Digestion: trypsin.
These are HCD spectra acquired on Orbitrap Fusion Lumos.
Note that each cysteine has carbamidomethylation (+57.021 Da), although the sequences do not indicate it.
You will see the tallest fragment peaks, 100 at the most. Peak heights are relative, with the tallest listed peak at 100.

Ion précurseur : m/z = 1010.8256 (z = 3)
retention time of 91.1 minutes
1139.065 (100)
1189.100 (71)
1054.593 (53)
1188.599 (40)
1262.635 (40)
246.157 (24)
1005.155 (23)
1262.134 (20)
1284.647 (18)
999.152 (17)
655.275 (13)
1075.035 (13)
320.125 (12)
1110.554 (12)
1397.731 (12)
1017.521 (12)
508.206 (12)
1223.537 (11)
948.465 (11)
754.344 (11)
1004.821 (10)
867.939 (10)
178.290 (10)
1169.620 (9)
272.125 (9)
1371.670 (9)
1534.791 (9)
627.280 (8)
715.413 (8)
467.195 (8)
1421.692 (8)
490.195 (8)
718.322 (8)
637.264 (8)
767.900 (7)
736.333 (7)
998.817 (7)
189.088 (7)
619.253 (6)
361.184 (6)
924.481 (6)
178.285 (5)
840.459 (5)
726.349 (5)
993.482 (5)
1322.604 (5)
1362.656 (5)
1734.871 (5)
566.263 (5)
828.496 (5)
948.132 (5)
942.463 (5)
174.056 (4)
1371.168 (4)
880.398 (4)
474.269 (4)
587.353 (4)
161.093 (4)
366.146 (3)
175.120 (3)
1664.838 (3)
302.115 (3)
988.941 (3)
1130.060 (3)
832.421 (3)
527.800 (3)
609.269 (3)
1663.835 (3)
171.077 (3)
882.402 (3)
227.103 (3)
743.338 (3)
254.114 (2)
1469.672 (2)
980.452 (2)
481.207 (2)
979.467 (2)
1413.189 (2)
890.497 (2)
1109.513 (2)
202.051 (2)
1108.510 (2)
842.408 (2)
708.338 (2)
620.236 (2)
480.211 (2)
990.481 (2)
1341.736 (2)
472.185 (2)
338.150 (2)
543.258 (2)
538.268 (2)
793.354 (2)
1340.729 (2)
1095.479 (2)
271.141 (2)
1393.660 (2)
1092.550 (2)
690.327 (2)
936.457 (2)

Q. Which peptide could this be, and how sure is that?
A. STTW(diox)FVGADWLAEHIDDPEIQIIDAR
Confidence: 90%

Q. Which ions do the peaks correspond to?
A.
161.093 a2
171.077 b2-H2O
175.120 y1
189.088 b2
227.103 internal-PE
246.157 y2
272.125 b3-H2O
302.115 internal-DW
320.125 internal-TW(diox)
338.150 internal-W(diox)F-CO
361.184 y3
366.146 internal-W(diox)F
467.195 internal-TW(diox)F
474.269 y4
480.211 a4
481.207 internal-HIDD
490.195 b4-H2O
508.206 b4
527.800 y9²⁺
566.263 internal-TW(diox)FV
587.353 y5
627.280 a5
637.264 b5-H2O
655.275 b5
715.413 y6
726.349 a6
736.333 b6-H2O
754.344 b6
767.900 y13²⁺
793.354 b7-H2O
828.496 y7
832.421 y14²⁺
867.939 y15²⁺
882.402 b8
924.481 y16²⁺
948.132 y24³⁺
948.465 y24³⁺ M+1
988.941 b17²⁺
1004.821 parent-H2O³⁺
1005.155 parent-NH3³⁺
1017.521 y17²⁺
1054.593 y9
1075.035 y18²⁺
1110.554 y19²⁺
1130.060 y20-H2O²⁺
1139.065 y20²⁺
1169.620 y10
1188.599 y21²⁺
1189.100 y21²⁺ M+1
1262.134 y22²⁺
1262.635 y22²⁺ M+1
1284.647 y11
1362.656 y23-NH3²⁺
1371.168 y23²⁺
1371.670 y23²⁺ M+1
1397.731 y12
1413.189 y24-NH3²⁺
1421.692 y24²⁺
1534.791 y13
1663.835 y14
1664.838 y14 M+1
1734.871 y15